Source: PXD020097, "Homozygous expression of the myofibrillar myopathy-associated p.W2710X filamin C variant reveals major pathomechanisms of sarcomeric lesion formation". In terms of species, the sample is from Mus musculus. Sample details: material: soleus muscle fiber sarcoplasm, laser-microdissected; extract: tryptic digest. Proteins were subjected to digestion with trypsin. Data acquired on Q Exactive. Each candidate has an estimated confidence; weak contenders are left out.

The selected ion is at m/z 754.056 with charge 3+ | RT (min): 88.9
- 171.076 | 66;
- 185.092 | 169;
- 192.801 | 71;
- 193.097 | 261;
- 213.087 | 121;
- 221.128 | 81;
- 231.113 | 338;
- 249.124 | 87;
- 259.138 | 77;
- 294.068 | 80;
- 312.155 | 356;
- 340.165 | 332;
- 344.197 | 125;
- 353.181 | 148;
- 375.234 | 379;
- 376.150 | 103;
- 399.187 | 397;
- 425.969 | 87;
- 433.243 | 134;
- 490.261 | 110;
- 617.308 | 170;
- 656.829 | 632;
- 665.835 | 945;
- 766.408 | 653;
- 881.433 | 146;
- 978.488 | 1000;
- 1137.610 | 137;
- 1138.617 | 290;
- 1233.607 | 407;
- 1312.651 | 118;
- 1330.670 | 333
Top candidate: FTLAVSPVDPPGTPDYIDVTR (probable)
Modifications: none; Elemental formula: C103H158N24O33; Calculated monoisotopic mass: 2259.1423 Da; Intensity explained: 84%; Bonds covered: 9 of 20; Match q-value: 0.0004; Neutral mass: 2259.146 Da
Interpreted peaks:
- y8, 978.488
- y12^2+, 665.835
- y6, 766.408
- y12-H2O^2+, 656.829
- y11, 1233.607
- internal-SPVD, 399.187
- y3, 375.234
- internal-PVD, 312.155
- b2-H2O, 231.113
- y12, 1330.670
- y11^2+, 617.308
- internal-SP, 185.092
- internal-PPGT, 353.181
- y7, 881.433
- b4, 433.243
- b3-H2O, 344.197
- internal-DP, 213.087
- y12-H2O, 1312.651
- y4, 490.261
- internal-PDY, 376.150
- b2, 249.124
- a2, 221.128
- y2-NH3, 259.138